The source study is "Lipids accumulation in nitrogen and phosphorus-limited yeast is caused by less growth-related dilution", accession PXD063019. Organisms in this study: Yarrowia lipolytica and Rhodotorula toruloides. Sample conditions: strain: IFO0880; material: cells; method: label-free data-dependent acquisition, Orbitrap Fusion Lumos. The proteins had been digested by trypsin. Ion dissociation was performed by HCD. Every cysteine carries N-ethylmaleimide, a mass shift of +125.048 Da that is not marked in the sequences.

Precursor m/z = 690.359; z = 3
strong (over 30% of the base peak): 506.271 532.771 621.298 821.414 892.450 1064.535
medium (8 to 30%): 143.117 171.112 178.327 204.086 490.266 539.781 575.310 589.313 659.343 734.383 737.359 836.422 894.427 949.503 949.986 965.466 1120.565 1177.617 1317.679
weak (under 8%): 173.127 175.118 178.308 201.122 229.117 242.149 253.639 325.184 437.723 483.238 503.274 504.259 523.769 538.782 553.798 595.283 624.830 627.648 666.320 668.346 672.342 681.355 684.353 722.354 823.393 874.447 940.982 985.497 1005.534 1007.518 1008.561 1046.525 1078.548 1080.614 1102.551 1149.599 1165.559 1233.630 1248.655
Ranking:
1. VAATN(deam)HAAVLDLASIDPYAR (95%)
Elemental formula: C91H145N25O30; Matched intensity: 81%; Cleavages seen: 15 of 19; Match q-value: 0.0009; Measured neutral mass: 2068.055 Da; Order not shown by the fragments: T4-H6, P17-A19
Fragment annotation: 143.117 (a2); 171.112 (b2); 173.127 (internal SI-CO); 175.118 (y1); 201.122 (internal SI); 229.117 (internal LD); 242.149 (b3); 253.639 (y4(2+)); 325.184 (b4-H2O); 437.723 (y8-H2O(2+)); 503.274 (y9(2+)); 506.271 (y4); 523.769 (b11-H2O(2+)); 532.771 (b11(2+)); 589.313 (b12(2+)); 595.283 (b6); 621.298 (y5); 624.830 (b13(2+)); 659.343 (b14-H2O(2+)); 666.320 (b7); 668.346 (b14(2+)); 684.353 (parent-H2O(3+)); 734.383 (y6); 737.359 (b8); 821.414 (y7); 836.422 (b9); 874.447 (y8-H2O); 892.450 (y8); 940.982 (y18-H2O(2+)); 949.503 (b10); 949.986 (y18(2+)); 985.497 (y19(2+)); 1005.534 (y9); 1046.525 (b11-H2O); 1064.535 (b11); 1102.551 (y10-H2O); 1120.565 (y10); 1177.617 (b12); 1248.655 (b13); 1317.679 (b14-H2O)